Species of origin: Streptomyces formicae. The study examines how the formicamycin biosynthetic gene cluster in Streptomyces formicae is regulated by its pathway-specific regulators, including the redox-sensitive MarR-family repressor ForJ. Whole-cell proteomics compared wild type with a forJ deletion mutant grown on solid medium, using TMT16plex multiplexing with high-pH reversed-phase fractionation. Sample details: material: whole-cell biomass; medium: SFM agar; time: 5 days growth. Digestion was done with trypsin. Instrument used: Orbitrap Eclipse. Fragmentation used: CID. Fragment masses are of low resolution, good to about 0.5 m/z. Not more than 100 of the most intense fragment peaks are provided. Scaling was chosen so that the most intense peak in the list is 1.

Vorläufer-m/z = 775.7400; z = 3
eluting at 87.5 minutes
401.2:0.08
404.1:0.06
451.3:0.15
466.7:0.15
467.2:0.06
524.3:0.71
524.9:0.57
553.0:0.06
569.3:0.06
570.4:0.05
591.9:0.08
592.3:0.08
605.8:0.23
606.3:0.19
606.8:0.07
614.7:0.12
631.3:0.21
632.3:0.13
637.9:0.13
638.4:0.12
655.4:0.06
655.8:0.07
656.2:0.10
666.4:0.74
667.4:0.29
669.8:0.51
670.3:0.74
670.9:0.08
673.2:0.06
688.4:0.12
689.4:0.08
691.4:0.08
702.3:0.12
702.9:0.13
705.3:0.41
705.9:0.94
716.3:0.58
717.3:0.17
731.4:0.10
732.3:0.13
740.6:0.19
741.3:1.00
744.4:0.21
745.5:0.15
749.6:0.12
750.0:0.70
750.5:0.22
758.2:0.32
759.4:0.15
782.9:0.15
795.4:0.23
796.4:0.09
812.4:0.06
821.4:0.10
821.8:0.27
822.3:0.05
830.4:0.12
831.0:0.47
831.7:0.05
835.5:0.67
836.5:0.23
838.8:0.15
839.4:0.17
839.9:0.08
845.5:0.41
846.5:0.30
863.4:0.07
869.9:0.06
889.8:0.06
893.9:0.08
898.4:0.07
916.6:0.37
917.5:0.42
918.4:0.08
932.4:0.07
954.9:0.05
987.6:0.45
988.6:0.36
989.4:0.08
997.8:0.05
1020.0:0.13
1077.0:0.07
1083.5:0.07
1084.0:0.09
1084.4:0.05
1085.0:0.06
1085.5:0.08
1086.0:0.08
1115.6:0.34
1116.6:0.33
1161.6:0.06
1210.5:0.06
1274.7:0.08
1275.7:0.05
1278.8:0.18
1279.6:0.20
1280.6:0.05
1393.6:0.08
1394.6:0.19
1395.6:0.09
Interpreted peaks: [(401.2, "y3"), (631.3, "y5"), (744.4, "y6"), (845.5, "y7"), (916.6, "y8"), (987.6, "y9"), (1115.6, "y10"), (1278.8, "y11"), (1393.6, "y12"), (830.4, "y14²⁺"), (404.1, "b1"), (666.4, "b3"), (795.4, "b4"), (932.4, "b5"), (466.7, "b5²⁺"), (524.3, "b6²⁺"), (1210.5, "b7"), (605.8, "b7²⁺"), (670.3, "b8²⁺"), (705.3, "b9²⁺"), (741.3, "b10²⁺"), (898.4, "b13²⁺"), (688.4, "y12-H2O²⁺"), (638.4, "a3"), (667.4, "b3+i"), (796.4, "b4+i"), (988.6, "y9+i")]
Best hit: (tmtpro)-VFDEHDYQAATITEILR
Certainty: almost certain
Elemental formula: C98[13C]7H162N24[15N]2O33
From protein: Transcriptional regulator, TetR family (KY5_6526c, A0A291QJ81)
Location: 21-37